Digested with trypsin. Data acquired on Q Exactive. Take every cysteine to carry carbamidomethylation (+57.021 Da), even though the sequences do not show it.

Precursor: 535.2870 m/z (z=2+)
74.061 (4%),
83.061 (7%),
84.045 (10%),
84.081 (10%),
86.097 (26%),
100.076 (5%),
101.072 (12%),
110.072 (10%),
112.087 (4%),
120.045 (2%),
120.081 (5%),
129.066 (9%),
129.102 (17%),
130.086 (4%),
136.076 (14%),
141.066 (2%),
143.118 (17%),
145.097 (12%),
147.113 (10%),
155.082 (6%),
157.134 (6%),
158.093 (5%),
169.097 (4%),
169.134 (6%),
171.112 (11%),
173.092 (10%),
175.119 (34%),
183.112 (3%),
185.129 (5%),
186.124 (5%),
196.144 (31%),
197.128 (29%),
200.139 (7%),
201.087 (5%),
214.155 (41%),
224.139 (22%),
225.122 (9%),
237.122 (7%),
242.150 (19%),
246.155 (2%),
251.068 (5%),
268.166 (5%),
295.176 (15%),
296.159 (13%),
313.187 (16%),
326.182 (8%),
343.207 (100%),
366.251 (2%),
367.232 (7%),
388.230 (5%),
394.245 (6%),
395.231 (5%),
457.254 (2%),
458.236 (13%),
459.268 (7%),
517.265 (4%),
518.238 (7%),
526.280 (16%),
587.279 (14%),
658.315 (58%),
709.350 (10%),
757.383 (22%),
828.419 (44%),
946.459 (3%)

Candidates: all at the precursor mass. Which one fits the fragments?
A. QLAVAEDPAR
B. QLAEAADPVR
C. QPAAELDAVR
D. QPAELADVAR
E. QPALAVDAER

Candidate A. Match counts for b and y ions: 10 for A, 5 for B, 1 for C, 2 for D and 1 for E.

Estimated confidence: confident, 99%
Fragment matches:
- Imm-E-H2O, 84.045
- Imm-L/I, 86.097
- a1, 101.072
- Imm-R-NH3, 112.087
- int AV-CO, 143.118
- int LA-CO, 157.134
- y1-NH3, 158.093
- int PA, 169.097
- int AV, 171.112
- int AE-CO, 173.092
- y1, 175.119
- int LA, 185.129
- int AE, 201.087
- a2, 214.155
- b2-H2O, 224.139
- b2-NH3, 225.122
- b2, 242.150
- y2, 246.155
- b3-H2O, 295.176
- b3-NH3, 296.159
- b3, 313.187
- y3-NH3, 326.182
- y3, 343.207
- b4-H2O, 394.245
- b4-NH3, 395.231
- y4, 458.236
- prec-H2O++, 526.280
- y5, 587.279
- y6, 658.315
- b7-H2O, 709.350
- y7, 757.383
- y8, 828.419